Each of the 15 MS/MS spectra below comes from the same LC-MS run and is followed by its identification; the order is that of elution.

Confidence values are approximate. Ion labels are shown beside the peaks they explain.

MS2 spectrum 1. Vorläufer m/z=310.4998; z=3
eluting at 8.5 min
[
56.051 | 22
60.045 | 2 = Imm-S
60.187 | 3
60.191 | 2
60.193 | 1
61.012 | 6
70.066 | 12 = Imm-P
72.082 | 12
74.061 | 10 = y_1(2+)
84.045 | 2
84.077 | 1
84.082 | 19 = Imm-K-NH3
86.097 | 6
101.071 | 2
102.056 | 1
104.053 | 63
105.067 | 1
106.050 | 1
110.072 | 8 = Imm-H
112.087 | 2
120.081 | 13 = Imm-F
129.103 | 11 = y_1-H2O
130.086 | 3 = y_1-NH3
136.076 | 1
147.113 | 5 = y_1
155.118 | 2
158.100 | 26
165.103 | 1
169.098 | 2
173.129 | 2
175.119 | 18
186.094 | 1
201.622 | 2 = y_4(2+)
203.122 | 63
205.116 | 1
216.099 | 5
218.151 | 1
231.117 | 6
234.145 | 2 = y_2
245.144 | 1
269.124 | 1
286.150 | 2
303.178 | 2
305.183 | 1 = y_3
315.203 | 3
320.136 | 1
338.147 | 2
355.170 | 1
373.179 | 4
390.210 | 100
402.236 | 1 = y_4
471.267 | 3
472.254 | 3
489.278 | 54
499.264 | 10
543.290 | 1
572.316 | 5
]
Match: KDFHPASK (90%)
Theoretical neutral mass: 928.4767 Da

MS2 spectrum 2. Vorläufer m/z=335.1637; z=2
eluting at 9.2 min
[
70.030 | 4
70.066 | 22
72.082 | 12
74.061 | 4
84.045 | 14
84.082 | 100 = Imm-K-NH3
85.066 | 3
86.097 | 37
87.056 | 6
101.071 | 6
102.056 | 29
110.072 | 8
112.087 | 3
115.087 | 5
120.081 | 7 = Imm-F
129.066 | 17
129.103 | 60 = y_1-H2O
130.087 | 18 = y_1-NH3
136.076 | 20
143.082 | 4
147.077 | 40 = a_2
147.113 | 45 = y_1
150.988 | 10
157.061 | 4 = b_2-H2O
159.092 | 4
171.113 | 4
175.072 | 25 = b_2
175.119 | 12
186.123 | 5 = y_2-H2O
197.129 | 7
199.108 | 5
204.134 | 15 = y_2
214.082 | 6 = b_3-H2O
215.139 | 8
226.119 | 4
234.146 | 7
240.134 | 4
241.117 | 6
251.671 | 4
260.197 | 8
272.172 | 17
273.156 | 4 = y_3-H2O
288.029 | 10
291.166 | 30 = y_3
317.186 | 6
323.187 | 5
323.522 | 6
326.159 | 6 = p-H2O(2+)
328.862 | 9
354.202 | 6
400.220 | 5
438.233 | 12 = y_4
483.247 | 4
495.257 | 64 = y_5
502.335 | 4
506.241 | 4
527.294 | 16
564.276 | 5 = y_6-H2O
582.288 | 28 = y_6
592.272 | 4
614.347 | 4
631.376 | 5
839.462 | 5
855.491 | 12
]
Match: SSGFSGK (99%)
Theoretical neutral mass: 668.3130 Da

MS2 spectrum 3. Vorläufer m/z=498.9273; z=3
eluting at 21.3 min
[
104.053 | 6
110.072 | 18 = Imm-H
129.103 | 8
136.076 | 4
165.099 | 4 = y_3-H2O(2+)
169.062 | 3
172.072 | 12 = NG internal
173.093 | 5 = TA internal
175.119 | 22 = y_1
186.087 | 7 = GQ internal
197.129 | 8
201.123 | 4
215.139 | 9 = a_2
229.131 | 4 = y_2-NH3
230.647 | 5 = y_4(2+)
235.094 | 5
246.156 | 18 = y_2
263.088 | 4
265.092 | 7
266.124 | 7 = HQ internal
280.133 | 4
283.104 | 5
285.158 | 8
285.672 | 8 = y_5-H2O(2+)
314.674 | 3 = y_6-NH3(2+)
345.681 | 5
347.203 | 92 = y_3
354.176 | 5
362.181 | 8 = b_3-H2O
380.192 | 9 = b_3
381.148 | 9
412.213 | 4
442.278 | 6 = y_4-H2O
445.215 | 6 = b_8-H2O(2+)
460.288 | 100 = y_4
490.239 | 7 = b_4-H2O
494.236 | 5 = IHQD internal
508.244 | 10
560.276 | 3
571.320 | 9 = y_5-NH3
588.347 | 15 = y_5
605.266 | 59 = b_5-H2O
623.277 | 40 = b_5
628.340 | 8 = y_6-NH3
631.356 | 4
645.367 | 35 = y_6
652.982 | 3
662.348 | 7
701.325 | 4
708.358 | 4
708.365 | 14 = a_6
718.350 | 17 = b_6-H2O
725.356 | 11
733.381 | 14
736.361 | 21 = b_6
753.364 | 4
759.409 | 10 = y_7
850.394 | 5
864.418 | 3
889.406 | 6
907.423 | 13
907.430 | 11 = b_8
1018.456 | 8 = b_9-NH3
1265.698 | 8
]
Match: EIHQDLNGQLTAR (99%)
Theoretical neutral mass: 1493.7587 Da

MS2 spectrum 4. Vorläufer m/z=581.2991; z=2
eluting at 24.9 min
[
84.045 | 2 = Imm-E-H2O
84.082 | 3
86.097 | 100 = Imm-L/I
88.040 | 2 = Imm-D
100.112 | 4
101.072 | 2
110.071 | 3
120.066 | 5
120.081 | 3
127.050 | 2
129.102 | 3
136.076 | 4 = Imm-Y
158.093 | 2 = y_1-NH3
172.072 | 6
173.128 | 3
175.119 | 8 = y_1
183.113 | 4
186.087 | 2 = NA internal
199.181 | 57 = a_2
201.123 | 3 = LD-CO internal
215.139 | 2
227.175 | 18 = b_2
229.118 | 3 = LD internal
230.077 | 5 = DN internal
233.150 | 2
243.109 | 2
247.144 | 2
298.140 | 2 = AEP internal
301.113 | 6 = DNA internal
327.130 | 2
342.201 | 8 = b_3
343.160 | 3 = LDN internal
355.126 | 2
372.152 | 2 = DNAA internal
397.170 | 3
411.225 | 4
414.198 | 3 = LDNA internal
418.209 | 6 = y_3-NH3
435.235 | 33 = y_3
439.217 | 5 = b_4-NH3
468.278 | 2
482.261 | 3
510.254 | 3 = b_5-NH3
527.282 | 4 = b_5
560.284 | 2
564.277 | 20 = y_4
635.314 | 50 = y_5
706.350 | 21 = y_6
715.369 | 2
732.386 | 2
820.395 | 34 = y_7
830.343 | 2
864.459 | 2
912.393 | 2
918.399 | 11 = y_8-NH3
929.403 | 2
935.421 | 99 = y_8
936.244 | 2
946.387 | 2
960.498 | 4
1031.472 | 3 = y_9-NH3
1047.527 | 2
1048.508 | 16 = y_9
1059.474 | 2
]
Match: LLDNAAEPYR (99%)
Theoretical neutral mass: 1160.5826 Da

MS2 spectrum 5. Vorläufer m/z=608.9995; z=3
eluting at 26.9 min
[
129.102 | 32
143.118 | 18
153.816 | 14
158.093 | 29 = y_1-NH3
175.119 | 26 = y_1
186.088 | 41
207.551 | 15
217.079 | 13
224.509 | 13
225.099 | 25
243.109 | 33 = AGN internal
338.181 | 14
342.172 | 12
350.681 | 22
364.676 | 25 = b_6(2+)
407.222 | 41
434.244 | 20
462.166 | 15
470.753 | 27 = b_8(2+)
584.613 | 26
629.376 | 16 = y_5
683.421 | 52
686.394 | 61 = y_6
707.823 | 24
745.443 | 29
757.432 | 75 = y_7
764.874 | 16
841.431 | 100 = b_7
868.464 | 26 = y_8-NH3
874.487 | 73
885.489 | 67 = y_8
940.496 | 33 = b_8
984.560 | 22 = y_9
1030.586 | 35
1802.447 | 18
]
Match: KSNHNFLVQAGNVQLR (90%)
Theoretical neutral mass: 1823.9755 Da

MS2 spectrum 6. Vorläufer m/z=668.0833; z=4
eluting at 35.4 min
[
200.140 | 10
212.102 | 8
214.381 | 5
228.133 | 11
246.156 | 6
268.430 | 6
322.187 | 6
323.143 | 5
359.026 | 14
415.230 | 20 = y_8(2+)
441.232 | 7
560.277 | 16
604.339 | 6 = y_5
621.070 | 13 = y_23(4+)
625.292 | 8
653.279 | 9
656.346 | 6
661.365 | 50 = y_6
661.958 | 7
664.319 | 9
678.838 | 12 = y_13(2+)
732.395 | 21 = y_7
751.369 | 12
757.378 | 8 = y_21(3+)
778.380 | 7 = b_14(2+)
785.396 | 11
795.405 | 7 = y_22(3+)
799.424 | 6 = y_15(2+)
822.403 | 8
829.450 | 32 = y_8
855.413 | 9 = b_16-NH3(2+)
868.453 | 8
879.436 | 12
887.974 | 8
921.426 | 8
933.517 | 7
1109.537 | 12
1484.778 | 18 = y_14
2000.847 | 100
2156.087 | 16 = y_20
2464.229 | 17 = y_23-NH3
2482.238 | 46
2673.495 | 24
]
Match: MGPNNGSEVWLKLEGNNPAGSVKDR (90%)
Theoretical neutral mass: 2668.3027 Da

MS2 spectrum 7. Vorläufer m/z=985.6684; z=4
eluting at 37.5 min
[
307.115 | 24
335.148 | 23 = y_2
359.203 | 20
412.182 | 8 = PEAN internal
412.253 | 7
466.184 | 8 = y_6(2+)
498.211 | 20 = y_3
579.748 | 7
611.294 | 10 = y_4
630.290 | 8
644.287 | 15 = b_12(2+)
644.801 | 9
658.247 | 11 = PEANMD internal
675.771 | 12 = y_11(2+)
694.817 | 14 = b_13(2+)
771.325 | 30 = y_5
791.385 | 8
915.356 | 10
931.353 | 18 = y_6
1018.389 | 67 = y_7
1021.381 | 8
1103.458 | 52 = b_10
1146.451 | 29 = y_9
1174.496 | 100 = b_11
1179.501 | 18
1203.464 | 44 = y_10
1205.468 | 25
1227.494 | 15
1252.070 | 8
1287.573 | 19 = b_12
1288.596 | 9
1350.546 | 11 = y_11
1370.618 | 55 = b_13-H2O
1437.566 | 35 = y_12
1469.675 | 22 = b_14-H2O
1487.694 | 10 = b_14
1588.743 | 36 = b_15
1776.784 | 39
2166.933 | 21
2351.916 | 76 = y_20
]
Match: M(ox)LC(cam)THTGTGQAITVTPEANMDQESFGGASC(cam)C(cam)LYC(cam)R (85%)
Theoretical neutral mass: 3938.6460 Da

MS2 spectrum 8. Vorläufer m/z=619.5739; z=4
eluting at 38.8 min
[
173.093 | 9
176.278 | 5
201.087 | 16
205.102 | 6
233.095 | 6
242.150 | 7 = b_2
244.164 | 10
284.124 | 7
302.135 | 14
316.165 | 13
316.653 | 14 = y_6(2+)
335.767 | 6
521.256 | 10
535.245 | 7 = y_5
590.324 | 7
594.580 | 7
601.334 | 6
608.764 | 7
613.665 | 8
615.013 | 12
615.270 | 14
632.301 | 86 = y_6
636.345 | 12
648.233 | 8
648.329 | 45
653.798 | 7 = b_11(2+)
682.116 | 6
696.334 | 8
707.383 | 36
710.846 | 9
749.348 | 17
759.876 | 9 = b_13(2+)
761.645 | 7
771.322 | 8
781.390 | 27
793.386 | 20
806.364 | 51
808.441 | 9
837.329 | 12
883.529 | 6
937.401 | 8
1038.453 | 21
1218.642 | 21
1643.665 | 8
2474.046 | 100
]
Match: LQEDESFTNKNIVVILPSSGER (90%)
Theoretical neutral mass: 2474.2653 Da

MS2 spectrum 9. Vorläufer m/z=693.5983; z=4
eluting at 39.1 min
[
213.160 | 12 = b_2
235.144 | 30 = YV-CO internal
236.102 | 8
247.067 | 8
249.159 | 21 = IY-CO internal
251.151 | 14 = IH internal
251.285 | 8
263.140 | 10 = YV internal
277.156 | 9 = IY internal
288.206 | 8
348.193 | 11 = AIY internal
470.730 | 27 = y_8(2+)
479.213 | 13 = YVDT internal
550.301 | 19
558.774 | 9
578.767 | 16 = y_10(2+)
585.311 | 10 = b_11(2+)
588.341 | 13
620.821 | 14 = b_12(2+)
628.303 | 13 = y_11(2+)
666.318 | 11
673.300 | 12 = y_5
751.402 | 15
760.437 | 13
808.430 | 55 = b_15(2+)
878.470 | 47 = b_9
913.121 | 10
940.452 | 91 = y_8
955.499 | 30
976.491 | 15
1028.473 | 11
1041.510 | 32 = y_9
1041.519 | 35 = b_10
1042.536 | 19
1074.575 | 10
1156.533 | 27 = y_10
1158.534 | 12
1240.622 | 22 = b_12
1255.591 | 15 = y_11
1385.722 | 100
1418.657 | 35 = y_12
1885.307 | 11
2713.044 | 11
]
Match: IVGIHTEGAYQAIYVDTPGLHMEEK (90%)
Theoretical neutral mass: 2770.3636 Da

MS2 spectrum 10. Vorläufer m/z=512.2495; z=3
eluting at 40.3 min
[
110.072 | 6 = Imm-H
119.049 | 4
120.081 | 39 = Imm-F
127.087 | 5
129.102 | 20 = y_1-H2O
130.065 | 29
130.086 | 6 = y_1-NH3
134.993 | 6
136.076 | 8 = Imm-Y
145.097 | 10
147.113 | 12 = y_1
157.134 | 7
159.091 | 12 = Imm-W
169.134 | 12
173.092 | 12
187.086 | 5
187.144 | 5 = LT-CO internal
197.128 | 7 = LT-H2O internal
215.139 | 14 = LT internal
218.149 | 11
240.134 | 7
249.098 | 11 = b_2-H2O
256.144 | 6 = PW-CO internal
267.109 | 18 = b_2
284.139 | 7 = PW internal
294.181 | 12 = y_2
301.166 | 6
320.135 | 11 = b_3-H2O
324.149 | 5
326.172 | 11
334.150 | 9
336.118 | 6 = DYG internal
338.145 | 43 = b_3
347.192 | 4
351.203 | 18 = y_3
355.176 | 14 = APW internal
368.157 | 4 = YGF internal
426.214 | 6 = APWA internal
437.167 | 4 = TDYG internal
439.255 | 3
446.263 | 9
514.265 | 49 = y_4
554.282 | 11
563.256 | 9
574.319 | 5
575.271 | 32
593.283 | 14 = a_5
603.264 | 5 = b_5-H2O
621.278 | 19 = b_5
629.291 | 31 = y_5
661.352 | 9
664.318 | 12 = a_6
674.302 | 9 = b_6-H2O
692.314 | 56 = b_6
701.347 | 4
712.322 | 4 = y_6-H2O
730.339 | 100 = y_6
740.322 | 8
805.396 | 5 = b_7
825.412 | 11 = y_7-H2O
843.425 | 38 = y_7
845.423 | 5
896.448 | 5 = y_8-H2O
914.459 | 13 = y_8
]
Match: EHAPWALTDYGFK (99%)
Theoretical neutral mass: 1533.7252 Da

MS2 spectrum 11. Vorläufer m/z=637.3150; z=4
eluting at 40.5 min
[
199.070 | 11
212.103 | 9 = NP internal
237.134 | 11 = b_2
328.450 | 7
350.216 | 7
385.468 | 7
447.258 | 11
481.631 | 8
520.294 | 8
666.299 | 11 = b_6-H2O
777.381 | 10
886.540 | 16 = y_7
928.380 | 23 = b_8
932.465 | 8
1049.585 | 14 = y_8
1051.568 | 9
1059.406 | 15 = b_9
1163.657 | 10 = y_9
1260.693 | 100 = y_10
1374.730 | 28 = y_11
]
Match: HVVC(cam)TSEDMLNPNYEDLLIRK (90%)
Theoretical neutral mass: 2545.2305 Da

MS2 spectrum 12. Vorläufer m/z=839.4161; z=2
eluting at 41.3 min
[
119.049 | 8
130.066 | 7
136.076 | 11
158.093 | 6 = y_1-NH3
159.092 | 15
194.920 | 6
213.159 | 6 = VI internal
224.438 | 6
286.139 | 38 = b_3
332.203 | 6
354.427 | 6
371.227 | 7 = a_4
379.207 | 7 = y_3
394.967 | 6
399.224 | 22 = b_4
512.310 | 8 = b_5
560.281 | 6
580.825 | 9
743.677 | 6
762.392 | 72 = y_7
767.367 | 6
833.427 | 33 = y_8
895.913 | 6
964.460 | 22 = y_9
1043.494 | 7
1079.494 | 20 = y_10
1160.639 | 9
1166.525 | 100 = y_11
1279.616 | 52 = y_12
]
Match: ADVILSDMAPNATGFR (99%)
Theoretical neutral mass: 1676.8192 Da

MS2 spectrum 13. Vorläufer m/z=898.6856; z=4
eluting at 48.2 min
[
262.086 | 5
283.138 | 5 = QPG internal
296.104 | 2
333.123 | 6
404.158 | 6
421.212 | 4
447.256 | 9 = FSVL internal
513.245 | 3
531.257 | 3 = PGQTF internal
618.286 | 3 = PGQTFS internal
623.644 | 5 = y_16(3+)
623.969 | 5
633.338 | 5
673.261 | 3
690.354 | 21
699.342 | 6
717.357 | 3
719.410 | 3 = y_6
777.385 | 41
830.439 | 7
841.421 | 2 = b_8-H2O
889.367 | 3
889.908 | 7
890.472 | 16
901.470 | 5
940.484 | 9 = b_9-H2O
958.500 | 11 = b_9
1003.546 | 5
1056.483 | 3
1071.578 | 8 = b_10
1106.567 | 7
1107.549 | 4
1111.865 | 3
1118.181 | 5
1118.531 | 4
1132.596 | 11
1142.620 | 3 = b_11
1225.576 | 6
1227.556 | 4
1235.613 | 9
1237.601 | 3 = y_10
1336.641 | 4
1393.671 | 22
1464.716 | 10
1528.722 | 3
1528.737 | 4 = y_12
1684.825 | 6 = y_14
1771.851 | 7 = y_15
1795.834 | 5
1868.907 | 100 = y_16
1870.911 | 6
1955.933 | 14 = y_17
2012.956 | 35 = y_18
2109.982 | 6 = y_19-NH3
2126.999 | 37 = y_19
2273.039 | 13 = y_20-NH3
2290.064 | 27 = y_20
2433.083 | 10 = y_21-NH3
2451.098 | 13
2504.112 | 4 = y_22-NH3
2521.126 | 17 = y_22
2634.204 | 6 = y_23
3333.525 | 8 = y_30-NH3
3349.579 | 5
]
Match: IQPGQTFSVLAC(cam)YNGSPSGVYQC(cam)AMRPNFTIK (90%)
Theoretical neutral mass: 3590.7109 Da

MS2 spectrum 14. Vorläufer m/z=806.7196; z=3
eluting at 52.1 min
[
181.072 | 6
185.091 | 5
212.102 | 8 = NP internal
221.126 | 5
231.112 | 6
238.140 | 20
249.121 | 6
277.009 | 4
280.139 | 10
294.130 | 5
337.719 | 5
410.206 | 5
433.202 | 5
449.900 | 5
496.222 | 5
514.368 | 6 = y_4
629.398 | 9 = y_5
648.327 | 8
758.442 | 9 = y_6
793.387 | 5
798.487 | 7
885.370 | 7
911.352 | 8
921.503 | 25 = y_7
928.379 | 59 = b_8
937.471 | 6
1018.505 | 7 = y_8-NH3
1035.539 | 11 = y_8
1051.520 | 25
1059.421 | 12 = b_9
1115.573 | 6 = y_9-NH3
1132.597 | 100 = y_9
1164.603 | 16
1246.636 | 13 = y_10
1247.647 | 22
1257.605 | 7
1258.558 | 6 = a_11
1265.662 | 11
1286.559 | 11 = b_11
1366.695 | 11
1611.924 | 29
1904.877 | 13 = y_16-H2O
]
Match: HVVC(cam)TSEDMLNPNYEDLLIR (90%)
Theoretical neutral mass: 2417.1355 Da

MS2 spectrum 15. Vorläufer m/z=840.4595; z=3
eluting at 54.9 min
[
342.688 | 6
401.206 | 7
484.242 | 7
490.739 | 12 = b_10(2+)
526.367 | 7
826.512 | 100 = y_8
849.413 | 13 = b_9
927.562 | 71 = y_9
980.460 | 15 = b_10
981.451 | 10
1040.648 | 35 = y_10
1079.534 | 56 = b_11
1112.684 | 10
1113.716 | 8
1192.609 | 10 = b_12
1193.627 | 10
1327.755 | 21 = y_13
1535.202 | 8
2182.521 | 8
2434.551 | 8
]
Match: ALHQAAAGEMVLSEALTPVLAASLR (90%)
Theoretical neutral mass: 2518.3577 Da

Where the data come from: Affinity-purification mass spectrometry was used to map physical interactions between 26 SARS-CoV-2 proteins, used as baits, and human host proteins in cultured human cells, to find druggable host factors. The proteins were cleaved with trypsin. The instrument used was Q Exactive Plus.